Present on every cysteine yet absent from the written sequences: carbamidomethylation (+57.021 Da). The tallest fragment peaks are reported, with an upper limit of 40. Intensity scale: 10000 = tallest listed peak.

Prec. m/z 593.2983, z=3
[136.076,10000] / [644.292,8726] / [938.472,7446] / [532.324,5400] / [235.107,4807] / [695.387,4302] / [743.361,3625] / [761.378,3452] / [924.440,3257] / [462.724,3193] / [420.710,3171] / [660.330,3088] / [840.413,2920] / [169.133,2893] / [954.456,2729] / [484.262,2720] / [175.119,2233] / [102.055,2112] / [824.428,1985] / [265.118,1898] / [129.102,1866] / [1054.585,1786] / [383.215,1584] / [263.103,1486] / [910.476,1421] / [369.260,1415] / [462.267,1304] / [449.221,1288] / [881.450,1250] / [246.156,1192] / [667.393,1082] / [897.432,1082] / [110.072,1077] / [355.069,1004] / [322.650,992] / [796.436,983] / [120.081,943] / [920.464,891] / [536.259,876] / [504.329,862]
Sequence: RLVYYEGGPVCTHAR
Reliability: 99%
Molecular formula: C78H120N24O22S | Share of listed intensity explained: 69% | Bond coverage: 12 of 14 | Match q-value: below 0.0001 | Measured neutral mass: 1776.873 Da | Order taken from the database: R1-V3
Marked peaks:
[136.076,10000] immonium Y / [644.292,8726] y5 / [938.472,7446] b8 / [532.324,5400] b4 / [235.107,4807] unknown / [695.387,4302] b5 / [743.361,3625] y6 / [761.378,3452] unknown / [924.440,3257] unknown / [462.724,3193] unknown / [420.710,3171] y7 2+ / [660.330,3088] unknown / [840.413,2920] y7 / [169.133,2893] unknown / [954.456,2729] y9 / [484.262,2720] y4 / [175.119,2233] y1 / [102.055,2112] immonium E / [824.428,1985] b6 / [265.118,1898] unknown / [129.102,1866] unknown / [1054.585,1786] unknown / [383.215,1584] y3 / [263.103,1486] unknown / [910.476,1421] a8 / [369.260,1415] b3 / [462.267,1304] unknown / [449.221,1288] y8 2+ / [881.450,1250] b7 / [246.156,1192] y2 / [667.393,1082] a5 / [897.432,1082] y8 / [110.072,1077] immonium H / [355.069,1004] unknown / [322.650,992] y5 2+ / [796.436,983] a6 / [120.081,943] unknown / [920.464,891] b8-H2O / [536.259,876] unknown / [504.329,862] a4

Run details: Origin (species): Mus musculus. Sample details: genotype: wild type; material: skeletal muscle; extract: integral membrane fraction (carbonate-extracted); time: adult. Peptides were generated by digestion with trypsin.